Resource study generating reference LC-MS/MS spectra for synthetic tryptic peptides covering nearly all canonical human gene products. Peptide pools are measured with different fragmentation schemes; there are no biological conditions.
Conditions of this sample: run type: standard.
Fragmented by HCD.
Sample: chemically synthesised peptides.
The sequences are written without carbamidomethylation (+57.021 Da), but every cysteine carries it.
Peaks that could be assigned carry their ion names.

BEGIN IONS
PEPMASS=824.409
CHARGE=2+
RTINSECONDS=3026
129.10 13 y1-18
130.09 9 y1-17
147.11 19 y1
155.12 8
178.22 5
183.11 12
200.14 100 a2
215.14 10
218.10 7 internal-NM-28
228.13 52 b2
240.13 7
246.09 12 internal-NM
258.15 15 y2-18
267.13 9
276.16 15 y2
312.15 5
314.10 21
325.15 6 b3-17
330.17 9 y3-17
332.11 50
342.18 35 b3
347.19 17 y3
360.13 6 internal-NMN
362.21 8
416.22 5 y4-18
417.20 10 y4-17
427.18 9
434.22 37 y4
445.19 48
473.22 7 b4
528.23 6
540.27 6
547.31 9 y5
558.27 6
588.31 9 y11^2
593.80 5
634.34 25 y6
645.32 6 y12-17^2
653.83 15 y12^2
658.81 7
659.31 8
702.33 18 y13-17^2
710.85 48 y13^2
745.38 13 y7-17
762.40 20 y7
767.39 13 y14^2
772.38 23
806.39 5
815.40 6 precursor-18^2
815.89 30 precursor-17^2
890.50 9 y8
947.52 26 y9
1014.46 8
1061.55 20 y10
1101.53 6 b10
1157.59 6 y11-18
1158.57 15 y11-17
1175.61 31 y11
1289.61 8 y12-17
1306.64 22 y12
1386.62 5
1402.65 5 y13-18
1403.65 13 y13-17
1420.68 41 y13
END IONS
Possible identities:
1. NINMNNGKQSLSAEK (0.99)
Molecular formula: C66H114N22O25S
Matched intensity: 74%
Bond coverage: 14 of 14